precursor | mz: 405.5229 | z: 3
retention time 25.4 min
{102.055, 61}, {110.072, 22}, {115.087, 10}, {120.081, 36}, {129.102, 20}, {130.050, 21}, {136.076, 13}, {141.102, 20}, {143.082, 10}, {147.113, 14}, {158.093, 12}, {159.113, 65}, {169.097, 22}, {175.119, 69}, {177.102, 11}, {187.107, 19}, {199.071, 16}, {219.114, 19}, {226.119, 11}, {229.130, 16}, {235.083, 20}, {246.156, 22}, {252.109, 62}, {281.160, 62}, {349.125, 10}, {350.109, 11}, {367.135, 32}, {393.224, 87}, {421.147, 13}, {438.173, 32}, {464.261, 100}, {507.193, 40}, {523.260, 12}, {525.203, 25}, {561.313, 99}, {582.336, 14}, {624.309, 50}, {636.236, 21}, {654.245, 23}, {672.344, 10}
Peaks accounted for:
175.119 y1 +R
246.156 y2 +A
393.224 y3 +F
464.261 y4 +A
561.313 y5 +P
281.160 y5++
252.109 b2 +NH
367.135 b3 +D
438.173 b4 +A
525.203 b5 +S
654.245 b6 +E
158.093 y1-NH3
229.130 y2-NH3
672.344 y6-H2O
235.083 b2-NH3
349.125 b3-H2O
350.109 b3-NH3
421.147 b4-NH3
507.193 b5-H2O
636.236 b6-H2O
141.102 int PA-CO
169.097 int PA
219.114 int AF
102.055 imm. E
110.072 imm. H
120.081 imm. F
Leading candidate: NHDASEPAFAR
Chance of being right: 0.99
Mods: none
Chemical formula: C51H75N17O18
Error: -0.6 ppm
Explained intensity: 77%
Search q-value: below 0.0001
Order not shown by the fragments: N1-H2

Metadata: The sample material stems from Marchantia polymorpha. The sample: run type: fraction series; material: thallus with rhizoids; pooled conditions: Tak-1, Tak-2, Mpfer-1, Mpmri-1; extract: strong cation exchange fractionation; fraction: SCX fraction 8. Digest: trypsin. The fragmentation method was HCD, and the measurements were made on Q Exactive Plus.